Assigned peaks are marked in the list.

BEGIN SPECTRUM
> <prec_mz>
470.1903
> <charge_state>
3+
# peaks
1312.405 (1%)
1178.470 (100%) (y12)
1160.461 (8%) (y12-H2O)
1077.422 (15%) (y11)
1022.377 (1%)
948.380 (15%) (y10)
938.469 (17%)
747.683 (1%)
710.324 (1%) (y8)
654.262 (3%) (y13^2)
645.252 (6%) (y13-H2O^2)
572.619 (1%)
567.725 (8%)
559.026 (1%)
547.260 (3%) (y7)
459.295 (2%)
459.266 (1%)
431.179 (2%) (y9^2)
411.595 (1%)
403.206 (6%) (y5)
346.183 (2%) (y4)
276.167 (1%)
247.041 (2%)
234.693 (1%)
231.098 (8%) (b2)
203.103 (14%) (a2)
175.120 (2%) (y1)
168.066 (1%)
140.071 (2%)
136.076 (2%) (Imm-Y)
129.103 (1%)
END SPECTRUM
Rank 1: TETESEYGSGGGGR with a sodium ion in place of a proton (+21.982 Da); the site is not settled
Reliability: 0.90
Protein: Uncharacterized protein At5g39570 (At5g39570, Q9FKA5)
Residues: 152-165
Precursor neutral mass: 1407.549 Da

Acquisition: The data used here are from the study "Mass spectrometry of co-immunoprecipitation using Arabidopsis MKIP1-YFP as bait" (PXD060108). Species sampled: Arabidopsis thaliana. Sample details: strain: Col-0; extract: anti-YFP co-immunoprecipitate. The proteins had been digested by trypsin. Instrument for these spectra: Q Exactive. Peaks come from MaxQuant's processed lists, in which most multiply charged fragments are given as 1+.